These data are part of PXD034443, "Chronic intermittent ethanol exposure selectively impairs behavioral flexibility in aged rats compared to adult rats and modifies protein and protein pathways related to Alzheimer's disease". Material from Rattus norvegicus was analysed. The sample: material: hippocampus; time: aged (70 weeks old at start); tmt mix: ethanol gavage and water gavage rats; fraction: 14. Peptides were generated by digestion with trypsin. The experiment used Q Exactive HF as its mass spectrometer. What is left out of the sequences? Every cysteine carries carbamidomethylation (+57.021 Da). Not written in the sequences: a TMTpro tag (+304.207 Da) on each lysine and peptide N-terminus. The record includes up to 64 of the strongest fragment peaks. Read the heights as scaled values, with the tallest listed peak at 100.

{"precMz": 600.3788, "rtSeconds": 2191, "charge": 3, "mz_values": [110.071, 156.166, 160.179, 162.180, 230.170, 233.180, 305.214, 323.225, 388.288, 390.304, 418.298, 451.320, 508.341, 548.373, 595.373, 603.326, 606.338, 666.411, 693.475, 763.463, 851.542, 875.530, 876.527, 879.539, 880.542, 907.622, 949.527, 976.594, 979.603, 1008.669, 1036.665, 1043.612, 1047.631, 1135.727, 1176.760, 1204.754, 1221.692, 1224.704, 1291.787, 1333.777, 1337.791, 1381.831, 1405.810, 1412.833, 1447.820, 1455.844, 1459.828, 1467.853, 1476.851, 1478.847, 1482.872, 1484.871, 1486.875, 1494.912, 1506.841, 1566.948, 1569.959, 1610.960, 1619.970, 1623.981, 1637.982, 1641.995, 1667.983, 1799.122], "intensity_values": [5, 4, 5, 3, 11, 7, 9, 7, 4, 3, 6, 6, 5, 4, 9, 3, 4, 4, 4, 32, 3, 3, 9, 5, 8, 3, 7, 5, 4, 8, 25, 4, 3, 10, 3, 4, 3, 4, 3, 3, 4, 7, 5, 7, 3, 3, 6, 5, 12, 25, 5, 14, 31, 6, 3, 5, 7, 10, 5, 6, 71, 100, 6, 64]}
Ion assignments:
y1+ 451.320
y2+ 508.341
y3+ 595.373
y4+ 666.411
y5+ 763.463
y7+ 949.527
y8+ 1381.831
b1+ 418.298
b3+ 907.622
b4+ 1036.665
b6+ 1204.754
b7+ 1291.787
a1+ 390.304
a4+ 1008.669
a6+ 1176.760
precursor+ 1799.122
whole tag 305.214
Suggested sequence: LKGEPASGK (almost certain)
Mods: only the fixed ones | Molecular formula: C62[13C]21H142N14[15N]6O22 | Precursor error: +0.6 ppm | Matched intensity: 30% | Bonds covered: 8 of 8 | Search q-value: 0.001 | Peptide ends: one end was not made by the enzyme